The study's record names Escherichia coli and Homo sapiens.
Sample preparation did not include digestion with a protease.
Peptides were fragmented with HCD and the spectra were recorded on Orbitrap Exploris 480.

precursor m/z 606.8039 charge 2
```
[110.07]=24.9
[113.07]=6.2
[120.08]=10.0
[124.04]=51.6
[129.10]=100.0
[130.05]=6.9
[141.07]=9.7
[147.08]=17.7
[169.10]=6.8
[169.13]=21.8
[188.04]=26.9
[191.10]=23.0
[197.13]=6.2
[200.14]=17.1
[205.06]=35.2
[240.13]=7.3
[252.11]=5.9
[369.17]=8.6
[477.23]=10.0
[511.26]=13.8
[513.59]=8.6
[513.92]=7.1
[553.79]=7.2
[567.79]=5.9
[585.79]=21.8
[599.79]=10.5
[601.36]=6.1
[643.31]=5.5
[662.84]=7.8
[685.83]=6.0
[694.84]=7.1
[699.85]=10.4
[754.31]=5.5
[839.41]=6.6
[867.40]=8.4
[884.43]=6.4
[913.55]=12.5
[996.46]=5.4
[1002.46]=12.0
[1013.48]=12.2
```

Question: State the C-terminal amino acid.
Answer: It is glutamine (Q).

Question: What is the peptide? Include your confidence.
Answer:
#1 AKEEMIHNLQ (0.99)

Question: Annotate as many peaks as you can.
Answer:
m/z 110.07: immonium H
m/z 147.08: y1
m/z 200.14: b2
m/z 511.26: y4
m/z 1013.48: y8
m/z 477.23: b8²⁺
m/z 867.40: y7-NH3
m/z 130.05: y1-NH3
m/z 839.41: b7
m/z 884.43: y7
m/z 996.46: y8-NH3

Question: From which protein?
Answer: 26S proteasome non-ATPase regulatory subunit 12 (PSMD12, O00232, Homo sapiens), residues 447 to 456.

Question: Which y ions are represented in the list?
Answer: y1, y4, y7 and y8.

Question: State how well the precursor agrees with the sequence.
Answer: Calculated m/z: 606.8057; error: -3.0 ppm.

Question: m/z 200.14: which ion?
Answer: mz=200.14; ion=b2; description=the first 2 residues (AK), charge 1+